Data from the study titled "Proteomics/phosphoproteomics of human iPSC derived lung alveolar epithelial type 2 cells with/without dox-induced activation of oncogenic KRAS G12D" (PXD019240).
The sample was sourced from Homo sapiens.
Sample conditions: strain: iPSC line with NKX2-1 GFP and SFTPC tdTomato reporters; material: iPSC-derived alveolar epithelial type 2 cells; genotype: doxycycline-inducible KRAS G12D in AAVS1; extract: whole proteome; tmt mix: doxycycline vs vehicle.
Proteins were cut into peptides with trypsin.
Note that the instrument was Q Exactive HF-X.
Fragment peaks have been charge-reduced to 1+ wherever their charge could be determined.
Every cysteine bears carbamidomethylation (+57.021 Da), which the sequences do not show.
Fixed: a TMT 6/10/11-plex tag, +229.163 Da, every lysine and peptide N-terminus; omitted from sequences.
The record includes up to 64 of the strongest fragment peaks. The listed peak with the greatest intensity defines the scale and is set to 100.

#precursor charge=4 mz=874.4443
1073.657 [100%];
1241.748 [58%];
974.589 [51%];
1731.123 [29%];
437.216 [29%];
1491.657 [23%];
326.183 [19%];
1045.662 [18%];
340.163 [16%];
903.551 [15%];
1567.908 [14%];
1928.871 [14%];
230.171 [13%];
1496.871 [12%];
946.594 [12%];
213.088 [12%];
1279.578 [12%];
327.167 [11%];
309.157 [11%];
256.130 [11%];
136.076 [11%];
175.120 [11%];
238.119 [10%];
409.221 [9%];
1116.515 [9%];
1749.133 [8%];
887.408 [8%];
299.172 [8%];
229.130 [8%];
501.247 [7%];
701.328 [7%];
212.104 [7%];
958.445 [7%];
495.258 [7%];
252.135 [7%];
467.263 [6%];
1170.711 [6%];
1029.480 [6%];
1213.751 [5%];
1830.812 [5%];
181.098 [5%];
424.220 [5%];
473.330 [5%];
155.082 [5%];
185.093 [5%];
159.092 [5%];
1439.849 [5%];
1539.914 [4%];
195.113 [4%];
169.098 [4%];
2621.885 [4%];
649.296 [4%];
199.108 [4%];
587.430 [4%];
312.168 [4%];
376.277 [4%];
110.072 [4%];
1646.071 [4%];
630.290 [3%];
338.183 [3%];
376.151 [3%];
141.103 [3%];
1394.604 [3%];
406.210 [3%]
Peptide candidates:
  KMGQAVPAPTGAPPGGQPDYSAAWAEYYR, probability 0.99
Bonds covered: 22 of 28
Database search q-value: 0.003
From protein: Far upstream element-binding protein 1 (FUBP1, Q96AE4)
Protein's organism: Homo sapiens
Measured neutral mass: 3493.748 Da
Fragment matches: 136.076 -> Imm-Y; 141.103 -> int(PA-CO); 155.082 -> int(PG); 159.092 -> Imm-W; 169.098 -> int(PA); 175.120 -> y1; 181.098 -> int(PT-H2O); 185.093 -> int(PD-CO); 195.113 -> int(PP); 199.108 -> int(PT); 212.104 -> int(PGG); 213.088 -> int(PD); 230.171 -> cleaved tag; 238.119 -> int(PTG-H2O); 252.135 -> int(PPG); 256.130 -> int(PTG); 299.172 -> int(QAV); 309.157 -> int(PPGG); 327.167 -> int(APTG); 338.183 -> y2; 340.163 -> int(PGGQ); 376.151 -> int(PDY); 424.220 -> int(PAPTG); 437.216 -> int(PPGGQ); 495.258 -> int(PAPTGA); 501.247 -> y3; 587.430 -> b1; 630.290 -> y4; 701.328 -> y5; 887.408 -> y6; 903.551 -> b4; 946.594 -> a5; 958.445 -> y7; 974.589 -> b5; 1029.480 -> y8; 1045.662 -> a6; 1073.657 -> b6; 1116.515 -> y9; 1170.711 -> b7; 1213.751 -> a8; 1241.748 -> b8; 1279.578 -> y10; 1394.604 -> y11; 1439.849 -> b10; 1491.657 -> y12; 1496.871 -> b11; 1539.914 -> a12; 1567.908 -> b12; 1830.812 -> y16